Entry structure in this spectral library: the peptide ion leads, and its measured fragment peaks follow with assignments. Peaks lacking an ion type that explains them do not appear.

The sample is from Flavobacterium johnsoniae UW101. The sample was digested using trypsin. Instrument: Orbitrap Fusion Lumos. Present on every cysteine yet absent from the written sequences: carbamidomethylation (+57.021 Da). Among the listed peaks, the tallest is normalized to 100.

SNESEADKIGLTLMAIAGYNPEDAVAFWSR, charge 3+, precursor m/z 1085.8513
m/z 202.081 (10) <b2>
m/z 215.137 (10) <internal-LT>
m/z 262.149 (12) <y2>
m/z 342.128 (20) <internal-PED>
m/z 401.128 (12) <b4-NH3>
m/z 448.225 (12) <y3>
m/z 595.293 (18) <y4>
m/z 614.294 (21) <b12-H2O^2>
m/z 666.333 (19) <y5>
m/z 765.399 (12) <y6>
m/z 836.436 (54) <y7>
m/z 861.351 (12) <b8>
m/z 951.461 (25) <y8>
m/z 974.436 (13) <b9>
m/z 1144.547 (12) <b11>
m/z 1177.556 (100) <y10>
m/z 1227.580 (20) <b12-H2O>
m/z 1245.585 (17) <b12>
m/z 1291.600 (39) <y11>
m/z 1511.682 (55) <y13>
m/z 1582.725 (34) <y14>
Chance of being right: 0.99

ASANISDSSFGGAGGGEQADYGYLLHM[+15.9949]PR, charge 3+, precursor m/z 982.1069
m/z 159.076 (30) <b2>
m/z 175.118 (25) <y1>
m/z 186.086 (42) <internal-GGA>
m/z 212.102 (50) <b3-H2O>
m/z 244.092 (12) <internal-GGE>
m/z 255.107 (15) <internal-SAN-H2O>
m/z 272.171 (68) <y2>
m/z 273.118 (28) <internal-SAN>
m/z 315.128 (20) <internal-GEQ>
m/z 326.144 (14) <b4-H2O>
m/z 327.130 (13) <b4-NH3>
m/z 344.155 (69) <b4>
m/z 355.207 (39) <y3-CH4SO>
m/z 386.202 (13) <internal-SANI>
m/z 419.206 (43) <y3>
m/z 429.243 (27) <a5>
m/z 440.213 (18) <b5-NH3>
m/z 457.238 (19) <b5>
m/z 492.266 (55) <y4-CH4SO>
m/z 556.264 (62) <y4>
m/z 605.350 (48) <y5-CH4SO>
m/z 669.347 (38) <y5>
m/z 718.433 (55) <y6-CH4SO>
m/z 782.429 (20) <y6>
m/z 881.497 (14) <y7-CH4SO>
m/z 938.516 (60) <y8-CH4SO>
m/z 1002.514 (40) <y8>
m/z 1101.577 (100) <y9-CH4SO>
m/z 1165.578 (25) <y9>
m/z 1216.601 (68) <y10-CH4SO>
m/z 1280.599 (17) <y10>
m/z 1281.603 (20) <y10 M+1>
m/z 1287.640 (50) <y11-CH4SO>
m/z 1351.643 (29) <y11>
m/z 1415.695 (22) <y12-CH4SO>
m/z 1715.805 (28) <y16-CH4SO>
Chance of being right: 0.99

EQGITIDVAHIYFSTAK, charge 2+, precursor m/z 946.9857
m/z 187.143 (14) <internal-IT-CO>
m/z 200.139 (9) <y2-H2O>
m/z 209.103 (9) <internal-AH>
m/z 215.138 (12) <internal-IT>
m/z 218.149 (19) <y2>
m/z 223.154 (11) <internal-HI-CO>
m/z 240.097 (59) <b2-H2O>
m/z 241.080 (13) <b2-NH3>
m/z 251.149 (12) <internal-HI>
m/z 254.149 (25) <internal-GIT-H2O>
m/z 258.107 (22) <b2>
m/z 272.159 (14) <internal-GIT>
m/z 297.118 (100) <b3-H2O>
m/z 315.129 (48) <b3>
m/z 319.197 (16) <y3>
m/z 322.186 (15) <internal-AHI>
m/z 330.164 (14) <internal-TID>
m/z 400.218 (15) <a4>
m/z 406.228 (17) <y4>
m/z 410.201 (17) <b4-H2O>
m/z 423.197 (27) <internal-DVAH>
m/z 428.211 (10) <b4>
m/z 511.248 (34) <b5-H2O>
m/z 553.295 (22) <y5>
m/z 716.357 (64) <y6>
m/z 829.440 (36) <y7>
m/z 966.499 (31) <y8>
m/z 1037.537 (37) <y9>
m/z 1046.521 (11) <b10-H2O>
m/z 1064.535 (10) <b10>
m/z 1136.600 (24) <y10>
m/z 1251.627 (46) <y11>
m/z 1364.710 (24) <y12>
m/z 1465.756 (30) <y13>
m/z 1466.762 (34) <y13 M+1>
Chance of being right: 0.99